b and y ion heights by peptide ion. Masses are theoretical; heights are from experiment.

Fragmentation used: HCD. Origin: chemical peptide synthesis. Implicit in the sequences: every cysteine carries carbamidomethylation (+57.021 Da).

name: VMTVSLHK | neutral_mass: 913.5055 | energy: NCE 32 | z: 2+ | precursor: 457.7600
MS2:
pico 147.113 intens. 14 y1
pico 231.116 intens. 25 b2
pico 284.172 intens. 39 y2
pico 332.164 intens. 5 b3
pico 342.706 intens. 4 y6(2+)
pico 397.256 intens. 6 y3
pico 408.226 intens. 8 y7(2+)
pico 431.232 intens. 1 b4
pico 484.288 intens. 30 y4
pico 583.356 intens. 21 y5
pico 631.348 intens. 5 b6
pico 684.404 intens. 100 y6
pico 815.444 intens. 28 y7

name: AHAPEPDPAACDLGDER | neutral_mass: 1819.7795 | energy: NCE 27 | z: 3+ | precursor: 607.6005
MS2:
pico 175.119 intens. 6 y1
pico 209.103 intens. 13 b2
pico 280.140 intens. 32 b3
pico 295.151 intens. 5 y5(2+)
pico 304.162 intens. 42 y2
pico 359.661 intens. 8 b7(2+)
pico 408.188 intens. 71 b8(2+)
pico 419.188 intens. 7 y3
pico 432.679 intens. 26 y7(2+)
pico 443.706 intens. 48 b9(2+)
pico 468.198 intens. 14 y8(2+)
pico 476.210 intens. 45 y4
pico 479.225 intens. 29 b10(2+)
pico 506.236 intens. 30 b5
pico 552.243 intens. 96 y10(2+)
pico 559.240 intens. 2 b11(2+)
pico 589.294 intens. 39 y5
pico 616.754 intens. 9 b12(2+)
pico 658.283 intens. 8 y12(2+)
pico 673.296 intens. 6 b13(2+)
pico 704.321 intens. 58 y6
pico 718.315 intens. 100 b7
pico 771.330 intens. 1 y14(2+)
pico 806.849 intens. 3 y15(2+)
pico 815.368 intens. 2 b8
pico 864.352 intens. 92 y7
pico 886.405 intens. 39 b9
pico 935.389 intens. 99 y8
pico 957.442 intens. 32 b10
pico 1006.426 intens. 20 y9
pico 1103.479 intens. 19 y10
pico 1117.473 intens. 2 b11
pico 1232.500 intens. 9 b12

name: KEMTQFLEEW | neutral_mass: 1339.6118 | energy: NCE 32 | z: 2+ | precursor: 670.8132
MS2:
pico 205.097 intens. 100 y1
pico 258.145 intens. 5 b2
pico 334.140 intens. 13 y2
pico 383.184 intens. 2 b6(2+)
pico 389.185 intens. 10 b3
pico 463.182 intens. 3 y3
pico 490.233 intens. 7 b4
pico 576.266 intens. 2 y4
pico 618.292 intens. 26 b5
pico 765.360 intens. 46 b6
pico 878.444 intens. 38 b7
pico 1007.487 intens. 39 b8
pico 1136.529 intens. 31 b9

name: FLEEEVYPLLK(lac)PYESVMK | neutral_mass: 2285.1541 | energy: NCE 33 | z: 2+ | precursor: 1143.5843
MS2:
pico 147.113 intens. 4 y1
pico 261.160 intens. 20 b2
pico 278.153 intens. 6 y2
pico 377.222 intens. 3 y3
pico 390.202 intens. 15 b3
pico 464.254 intens. 12 y4
pico 519.245 intens. 11 b4
pico 593.296 intens. 6 y5
pico 648.288 intens. 14 b5
pico 688.878 intens. 2 y11(2+)
pico 747.356 intens. 7 b6
pico 756.360 intens. 3 y6
pico 770.410 intens. 1 y12(2+)
pico 853.412 intens. 100 y7
pico 910.419 intens. 3 b7
pico 1053.529 intens. 25 y8
pico 1166.613 intens. 10 y9
pico 1279.697 intens. 4 y10
pico 1376.749 intens. 69 y11
pico 1539.813 intens. 22 y12
pico 1638.881 intens. 4 y13
pico 1767.924 intens. 2 y14
pico 1896.966 intens. 1 y15

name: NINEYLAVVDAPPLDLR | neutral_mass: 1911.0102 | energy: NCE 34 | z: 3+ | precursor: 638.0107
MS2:
pico 175.119 intens. 47 y1
pico 228.134 intens. 15 b2
pico 288.203 intens. 88 y2
pico 307.187 intens. 10 y5(2+)
pico 342.177 intens. 16 b3
pico 355.713 intens. 46 y6(2+)
pico 613.367 intens. 45 y5
pico 634.283 intens. 9 b5
pico 710.420 intens. 100 y6
pico 781.457 intens. 45 y7
pico 818.404 intens. 22 b7
pico 896.484 intens. 56 y8
pico 917.473 intens. 10 b8
pico 995.552 intens. 21 y9

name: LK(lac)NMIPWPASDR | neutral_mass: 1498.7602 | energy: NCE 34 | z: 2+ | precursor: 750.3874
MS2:
pico 175.119 intens. 28 y1
pico 314.207 intens. 22 b2
pico 377.178 intens. 2 y3
pico 428.250 intens. 28 b3
pico 448.215 intens. 5 y4
pico 545.268 intens. 17 y5
pico 559.291 intens. 13 b4
pico 731.347 intens. 3 y6
pico 828.400 intens. 100 y7
pico 941.484 intens. 10 y8
pico 1072.524 intens. 7 y9
pico 1186.567 intens. 31 y10

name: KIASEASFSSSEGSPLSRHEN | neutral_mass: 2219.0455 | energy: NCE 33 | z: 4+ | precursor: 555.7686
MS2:
pico 133.061 intens. 97 y1
pico 242.186 intens. 12 b2
pico 262.103 intens. 6 y2
pico 313.223 intens. 12 b3
pico 344.187 intens. 6 b7(2+)
pico 399.162 intens. 12 y3
pico 400.255 intens. 6 b4
pico 426.720 intens. 78 y7(2+)
pico 461.237 intens. 6 b9(2+)
pico 470.236 intens. 16 y8(2+)
pico 498.746 intens. 69 y9(2+)
pico 529.298 intens. 37 b5
pico 563.268 intens. 41 y10(2+)
pico 600.335 intens. 53 b6
pico 606.784 intens. 81 y11(2+)
pico 642.295 intens. 41 y5
pico 650.300 intens. 91 y12(2+)
pico 684.818 intens. 19 b14(2+)
pico 687.367 intens. 91 b7
pico 693.816 intens. 100 y13(2+)
pico 755.379 intens. 12 y6
pico 767.350 intens. 16 y14(2+)
pico 834.436 intens. 31 b8
pico 852.432 intens. 100 y7
pico 921.468 intens. 6 b9
pico 939.464 intens. 12 y8
pico 996.486 intens. 34 y9
pico 1125.528 intens. 12 y10
pico 1212.560 intens. 6 y11

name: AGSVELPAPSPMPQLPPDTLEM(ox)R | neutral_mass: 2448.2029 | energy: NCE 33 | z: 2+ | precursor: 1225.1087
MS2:
pico 175.119 intens. 85 y1
pico 216.098 intens. 20 b3
pico 451.197 intens. 19 y3
pico 656.832 intens. 25 y11(2+)
pico 665.329 intens. 37 y5
pico 725.383 intens. 18 b8
pico 862.921 intens. 29 y15(2+)
pico 974.461 intens. 100 y8
pico 1312.657 intens. 60 y11
pico 1892.924 intens. 29 y17

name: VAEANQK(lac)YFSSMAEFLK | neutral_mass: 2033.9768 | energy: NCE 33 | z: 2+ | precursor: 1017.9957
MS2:
pico 147.113 intens. 34 y1
pico 171.113 intens. 53 b2
pico 260.197 intens. 18 y2
pico 300.155 intens. 42 b3
pico 371.193 intens. 15 b4
pico 407.265 intens. 36 y3
pico 485.235 intens. 18 b5
pico 536.308 intens. 26 y4
pico 607.345 intens. 28 y5
pico 613.294 intens. 15 b6
pico 738.385 intens. 18 y6
pico 813.410 intens. 9 b7
pico 825.417 intens. 34 y7
pico 912.450 intens. 54 y8
pico 976.473 intens. 5 b8
pico 1059.518 intens. 74 y9
pico 1222.581 intens. 100 y10
pico 1422.697 intens. 44 y11
pico 1550.756 intens. 8 y12
pico 1628.726 intens. 3 b14
pico 1664.799 intens. 11 y13
pico 1735.836 intens. 4 y14

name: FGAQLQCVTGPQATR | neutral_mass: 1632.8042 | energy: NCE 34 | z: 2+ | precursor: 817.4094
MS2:
pico 175.119 intens. 100 y1
pico 205.097 intens. 10 b2
pico 276.134 intens. 9 b3
pico 276.167 intens. 21 y2
pico 629.337 intens. 9 y6
pico 730.384 intens. 14 y7
pico 829.453 intens. 11 y8
pico 989.483 intens. 13 y9
pico 1117.542 intens. 10 y10